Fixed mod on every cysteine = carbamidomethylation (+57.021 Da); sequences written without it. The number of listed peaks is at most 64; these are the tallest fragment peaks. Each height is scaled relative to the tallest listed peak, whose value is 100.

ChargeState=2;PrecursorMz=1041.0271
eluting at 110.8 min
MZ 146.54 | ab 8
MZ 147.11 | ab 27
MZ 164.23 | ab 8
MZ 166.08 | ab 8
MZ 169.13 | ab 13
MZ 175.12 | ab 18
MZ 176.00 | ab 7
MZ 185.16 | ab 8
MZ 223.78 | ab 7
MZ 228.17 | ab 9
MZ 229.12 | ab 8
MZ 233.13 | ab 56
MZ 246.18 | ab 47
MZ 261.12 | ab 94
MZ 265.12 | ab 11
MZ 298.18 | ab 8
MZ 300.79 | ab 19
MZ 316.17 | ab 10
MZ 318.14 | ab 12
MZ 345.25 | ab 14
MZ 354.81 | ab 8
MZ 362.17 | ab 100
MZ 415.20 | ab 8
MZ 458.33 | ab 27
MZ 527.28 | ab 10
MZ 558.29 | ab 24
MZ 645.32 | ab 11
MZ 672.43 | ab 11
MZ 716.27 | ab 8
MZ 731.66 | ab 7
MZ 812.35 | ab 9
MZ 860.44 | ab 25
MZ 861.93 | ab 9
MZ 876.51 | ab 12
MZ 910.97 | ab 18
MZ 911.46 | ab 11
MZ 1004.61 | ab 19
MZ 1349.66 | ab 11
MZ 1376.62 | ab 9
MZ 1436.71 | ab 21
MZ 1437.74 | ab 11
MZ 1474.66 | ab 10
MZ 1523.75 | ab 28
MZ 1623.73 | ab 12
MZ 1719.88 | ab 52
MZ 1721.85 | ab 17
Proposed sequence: PYTPVSSDDDKGFVDLVVK
Match confidence: 99%
PTMs: none
Monoisotopic mass: 2080.0365 Da
Error: +1.5 ppm
Explained intensity: 72%
Source protein: NADH-cytochrome b5 reductase 3 (Cyb5r3, P20070)
Observed mass: 2080.040 Da
What each peak is:
362.17	b(3)
261.12	b(2)
233.13	a(2)
1719.88	y(16)
246.18	y(2)
1523.75	y(14)
458.33	y(4)
147.11	y(1)
860.44	y(16)++
558.29	b(5)
1436.71	y(13)
1004.61	y(9)
910.97	y(17)++
345.25	y(3)
1623.73	b(15)
876.51	y(8)
265.12	YT internal
672.43	y(6)
645.32	b(6)
228.17	y(2)-H2O
812.35	b(15)++
229.12	DL internal

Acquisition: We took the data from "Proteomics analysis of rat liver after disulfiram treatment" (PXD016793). The sample is from Rattus norvegicus. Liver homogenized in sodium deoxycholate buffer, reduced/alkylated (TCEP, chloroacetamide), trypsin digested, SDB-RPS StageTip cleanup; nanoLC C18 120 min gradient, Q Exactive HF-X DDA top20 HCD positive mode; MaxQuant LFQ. Sample details: strain: Sprague-Dawley; material: liver; treatment: none (standard diet alone); dose: 0 mg/kg body weight; medium: standard diet; time: 12 weeks. The digest was prepared with trypsin. The fragmentation method was HCD.